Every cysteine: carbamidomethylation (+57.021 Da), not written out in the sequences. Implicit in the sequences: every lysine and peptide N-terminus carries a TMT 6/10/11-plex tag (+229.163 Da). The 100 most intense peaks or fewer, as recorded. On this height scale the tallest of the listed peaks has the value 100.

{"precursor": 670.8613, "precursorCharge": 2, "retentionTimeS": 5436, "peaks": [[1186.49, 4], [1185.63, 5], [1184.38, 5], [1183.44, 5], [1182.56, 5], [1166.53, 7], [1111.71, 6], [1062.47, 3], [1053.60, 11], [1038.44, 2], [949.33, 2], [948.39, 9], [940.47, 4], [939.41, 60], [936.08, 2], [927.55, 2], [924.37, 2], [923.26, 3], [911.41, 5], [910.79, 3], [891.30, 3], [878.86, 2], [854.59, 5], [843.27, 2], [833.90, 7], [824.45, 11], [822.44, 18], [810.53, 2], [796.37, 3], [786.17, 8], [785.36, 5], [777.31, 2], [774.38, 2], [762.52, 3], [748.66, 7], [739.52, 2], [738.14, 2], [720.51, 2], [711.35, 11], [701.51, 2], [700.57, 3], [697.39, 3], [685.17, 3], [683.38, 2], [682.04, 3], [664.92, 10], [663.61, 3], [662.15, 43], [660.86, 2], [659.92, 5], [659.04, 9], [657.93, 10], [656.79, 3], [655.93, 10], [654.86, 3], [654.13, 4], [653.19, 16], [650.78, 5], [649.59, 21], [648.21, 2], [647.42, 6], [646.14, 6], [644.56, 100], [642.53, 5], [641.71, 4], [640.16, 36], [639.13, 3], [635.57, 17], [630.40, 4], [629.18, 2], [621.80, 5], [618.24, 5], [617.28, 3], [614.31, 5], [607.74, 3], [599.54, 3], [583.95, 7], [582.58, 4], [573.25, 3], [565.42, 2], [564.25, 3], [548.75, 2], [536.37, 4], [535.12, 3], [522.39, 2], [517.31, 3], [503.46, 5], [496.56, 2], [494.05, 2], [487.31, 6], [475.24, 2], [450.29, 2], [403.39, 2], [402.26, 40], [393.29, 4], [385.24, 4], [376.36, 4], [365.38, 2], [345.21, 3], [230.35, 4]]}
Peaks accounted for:
mz,ion
402.26,y3
517.31,y4
630.40,y5
948.39,y8
393.29,b1
450.29,b2
564.25,b3
711.35,b4
824.45,b5
939.41,b6
1053.60,b7
1166.53,b8
385.24,y3-NH3
536.37,a3
662.15,parent-H2O^2
403.39,y3 iso1
940.47,b6 iso1
949.33,y8 iso1
Top candidate: YGNFIDNLR
Certainty: 0.99
Close rivals: n/a
Molecular formula: C58[13C]4H94N15[15N]O17
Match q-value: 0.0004
Protein match: GTP-binding protein 10 (Gtpbp10, Q8K013)
Residues: 12-20
Taxon: Mus musculus
Precursor neutral mass: 1339.708 Da

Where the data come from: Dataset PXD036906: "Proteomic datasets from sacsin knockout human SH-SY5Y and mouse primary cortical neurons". Species of origin: Mus musculus. Peptides were generated by digestion with trypsin. The fragmentation method was CID. Fragments were measured at unit resolution, so match them within 0.5 m/z.